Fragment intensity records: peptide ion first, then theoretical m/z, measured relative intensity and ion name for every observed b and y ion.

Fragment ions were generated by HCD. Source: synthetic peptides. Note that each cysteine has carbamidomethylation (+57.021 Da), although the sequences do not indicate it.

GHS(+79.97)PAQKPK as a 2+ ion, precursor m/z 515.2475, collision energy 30
147.113	5	y1
195.088	67	b2
244.166	43	y2
362.086	28	b3
372.261	12	y3
442.195	3	b8(2+)
486.737	7	y8(2+)
500.319	4	y4
530.176	5	b5
571.356	5	y5
658.234	13	b6
668.409	100	y6
786.329	15	b7
835.407	30	y7

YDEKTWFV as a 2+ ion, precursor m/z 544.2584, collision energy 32
118.086	100	y1
265.155	73	y2
279.098	75	b2
408.140	23	b3
412.185	19	b6(2+)
536.235	26	b4
637.283	31	b5
680.377	26	y5
809.419	39	y6
823.362	59	b6
924.446	48	y7
970.430	16	b7

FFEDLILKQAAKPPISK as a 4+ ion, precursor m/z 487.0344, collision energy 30
147.113	44	y1
234.145	50	y2
271.171	34	y5(2+)
295.144	22	b2
394.252	4	y11(3+)
406.255	4	y8(2+)
424.187	3	b3
431.947	3	y12(3+)
444.282	24	y4
469.641	18	y13(3+)
470.285	11	y9(2+)
503.784	5	b8(2+)
507.984	16	y14(3+)
534.332	35	y10(2+)
539.214	8	b4
541.334	100	y5
550.998	68	y15(3+)
590.874	69	y11(2+)
600.021	84	y16(3+)
647.416	43	y12(2+)
652.298	8	b5
669.429	9	y6
703.958	24	y13(2+)
740.466	10	y7
761.472	73	y14(2+)
765.382	3	b6
811.504	20	y8
825.993	21	y15(2+)
939.562	14	y9

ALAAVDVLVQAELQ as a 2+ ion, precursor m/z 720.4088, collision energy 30
147.076	100	y1
185.128	18	b2
256.166	26	b3
260.160	55	y2
327.203	21	b4
426.271	9	b5
460.240	10	y4
541.298	33	b6
588.299	13	y5
640.366	25	b7
687.367	8	y6
753.451	32	b8
852.519	15	b9
899.520	7	y8
980.578	6	b10
1051.615	7	b11

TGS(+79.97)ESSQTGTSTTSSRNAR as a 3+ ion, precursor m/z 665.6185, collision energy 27
159.076	11	b2
326.075	5	b3
455.117	3	b4
490.249	6	y9(2+)
540.773	6	y10(2+)
542.149	4	b5
569.284	35	y11(2+)
619.808	46	y12(2+)
683.837	38	y13(2+)
727.353	66	y14(2+)
770.869	100	y15(2+)
835.390	26	y16(2+)
918.890	11	y17(2+)
947.400	5	y18(2+)